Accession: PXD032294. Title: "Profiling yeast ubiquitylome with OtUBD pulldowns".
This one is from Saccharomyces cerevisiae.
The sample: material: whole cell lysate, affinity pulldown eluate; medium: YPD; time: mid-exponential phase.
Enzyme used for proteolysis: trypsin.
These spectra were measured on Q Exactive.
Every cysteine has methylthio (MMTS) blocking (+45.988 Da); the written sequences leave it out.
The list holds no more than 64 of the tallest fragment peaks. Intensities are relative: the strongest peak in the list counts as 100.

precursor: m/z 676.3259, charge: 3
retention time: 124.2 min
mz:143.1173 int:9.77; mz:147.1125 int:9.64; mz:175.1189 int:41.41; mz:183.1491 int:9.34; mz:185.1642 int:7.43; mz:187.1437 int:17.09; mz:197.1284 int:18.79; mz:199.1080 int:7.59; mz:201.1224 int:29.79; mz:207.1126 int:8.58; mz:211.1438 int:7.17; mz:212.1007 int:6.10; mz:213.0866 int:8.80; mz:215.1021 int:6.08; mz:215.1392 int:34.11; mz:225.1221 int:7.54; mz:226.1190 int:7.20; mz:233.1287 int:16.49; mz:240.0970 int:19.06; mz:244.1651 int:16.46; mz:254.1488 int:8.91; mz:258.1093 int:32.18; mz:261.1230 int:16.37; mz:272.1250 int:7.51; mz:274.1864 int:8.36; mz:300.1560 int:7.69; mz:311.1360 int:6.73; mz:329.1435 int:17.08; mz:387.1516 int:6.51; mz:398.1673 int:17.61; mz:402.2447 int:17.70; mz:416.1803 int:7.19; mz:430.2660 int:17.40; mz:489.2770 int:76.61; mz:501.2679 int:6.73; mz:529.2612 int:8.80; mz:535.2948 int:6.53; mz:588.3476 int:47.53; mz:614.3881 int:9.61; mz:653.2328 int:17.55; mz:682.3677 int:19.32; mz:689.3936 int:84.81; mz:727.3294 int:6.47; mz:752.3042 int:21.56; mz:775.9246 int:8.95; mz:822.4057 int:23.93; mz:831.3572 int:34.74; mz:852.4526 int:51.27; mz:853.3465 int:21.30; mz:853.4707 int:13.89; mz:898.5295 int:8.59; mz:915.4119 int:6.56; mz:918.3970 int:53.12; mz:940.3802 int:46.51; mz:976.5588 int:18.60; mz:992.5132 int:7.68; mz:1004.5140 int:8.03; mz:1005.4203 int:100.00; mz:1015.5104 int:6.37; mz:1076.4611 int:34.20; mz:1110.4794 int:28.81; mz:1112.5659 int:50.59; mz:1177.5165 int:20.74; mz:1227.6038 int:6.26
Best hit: GDLSGVGDVDPYYTVSLNR
Certainty: 99%
Mods: none
Molecular formula: C88H135N23O32
Theoretical neutral mass: 2025.9643 Da
Share of listed intensity explained: 33%
Bond coverage: 10 of 18
From protein: Tricalbin-3 (TCB3, Q03640)
Taxon: Saccharomyces cerevisiae
Precursor neutral mass: 2025.956 Da
Order not fixed by the main ion series: G1-V6, G7-V9, L17-N18
Peak assignments: y1 at 175.1189, int VGD at 272.1250, int GVGD at 329.1435, int GDVD at 387.1516, y3 at 402.2447, y4 at 489.2770, a6 at 501.2679, b6 at 529.2612, y5 at 588.3476, y6 at 689.3936, y7 at 852.4526, b10 at 915.4119, y8 at 1015.5104, y9 at 1112.5659, y10 at 1227.6038
Likely co-fragmented peptide: SSTASSCFNFVR [z=2] - y2 at 274.1864, y4 at 535.2948, y5 at 682.3677, y7 at 918.3970, y8 at 1005.4203, y9 at 1076.4611, y10 at 1177.5165